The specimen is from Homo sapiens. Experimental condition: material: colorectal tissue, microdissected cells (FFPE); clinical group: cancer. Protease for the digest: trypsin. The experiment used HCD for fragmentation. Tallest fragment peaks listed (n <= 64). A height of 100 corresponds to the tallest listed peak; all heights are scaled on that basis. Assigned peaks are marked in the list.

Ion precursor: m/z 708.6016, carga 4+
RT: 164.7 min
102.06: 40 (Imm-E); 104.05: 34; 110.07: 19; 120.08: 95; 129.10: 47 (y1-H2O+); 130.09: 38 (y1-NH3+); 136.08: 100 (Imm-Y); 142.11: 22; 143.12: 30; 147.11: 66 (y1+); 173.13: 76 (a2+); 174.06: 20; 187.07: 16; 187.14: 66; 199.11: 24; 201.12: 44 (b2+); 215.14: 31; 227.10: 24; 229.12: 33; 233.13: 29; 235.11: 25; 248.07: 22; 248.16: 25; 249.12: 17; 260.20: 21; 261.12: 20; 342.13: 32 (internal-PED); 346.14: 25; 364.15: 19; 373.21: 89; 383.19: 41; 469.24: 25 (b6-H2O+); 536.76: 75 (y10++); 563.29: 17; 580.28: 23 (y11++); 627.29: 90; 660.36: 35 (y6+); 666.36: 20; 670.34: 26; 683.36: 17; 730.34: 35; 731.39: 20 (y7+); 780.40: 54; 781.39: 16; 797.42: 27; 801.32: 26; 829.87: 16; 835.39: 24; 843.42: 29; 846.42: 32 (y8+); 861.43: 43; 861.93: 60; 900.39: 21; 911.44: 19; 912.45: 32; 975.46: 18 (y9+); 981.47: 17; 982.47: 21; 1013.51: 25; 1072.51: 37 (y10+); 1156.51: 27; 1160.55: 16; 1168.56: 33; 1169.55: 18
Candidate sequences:
1. SLGTGAPVIESPYGETISPEDAPESISK | 90%
Calculated mass: 2830.3760 Da | Share of listed intensity explained: 32% | Protein's organism: Homo sapiens | Measured neutral mass: 2830.377 Da | Order taken from the database: S1-L2, G3-I17, P23-S27